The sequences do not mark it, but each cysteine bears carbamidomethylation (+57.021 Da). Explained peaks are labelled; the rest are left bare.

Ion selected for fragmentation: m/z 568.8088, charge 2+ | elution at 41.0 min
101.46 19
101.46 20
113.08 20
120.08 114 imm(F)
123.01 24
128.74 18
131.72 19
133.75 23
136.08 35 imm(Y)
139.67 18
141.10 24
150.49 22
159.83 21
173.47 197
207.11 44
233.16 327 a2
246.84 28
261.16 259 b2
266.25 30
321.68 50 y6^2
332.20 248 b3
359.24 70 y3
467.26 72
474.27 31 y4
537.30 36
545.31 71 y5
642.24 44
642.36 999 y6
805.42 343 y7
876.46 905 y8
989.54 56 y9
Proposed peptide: FLAYPADIAR (99%)
Modifications: none | Molecular formula: C54H81N13O14 | Monoisotopic mass: 1135.6026 Da | Matched intensity: 84% | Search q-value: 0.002 | Observed mass: 1135.603 Da | Peptide ends: one end was not made by the enzyme | Order taken from the database: I8-R10

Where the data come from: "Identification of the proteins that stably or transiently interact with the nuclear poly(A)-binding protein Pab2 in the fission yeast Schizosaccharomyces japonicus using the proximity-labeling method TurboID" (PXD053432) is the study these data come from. The sample derives from Schizosaccharomyces japonicus. Recorded for this sample: material: vegetative cells; genotype: parental strain (untagged); treatment: no bait (parental control); extract: streptavidin enrichment of biotinylated proteins. Proteins were subjected to digestion with trypsin. Precursors were fragmented using HCD; instrument: Orbitrap Fusion.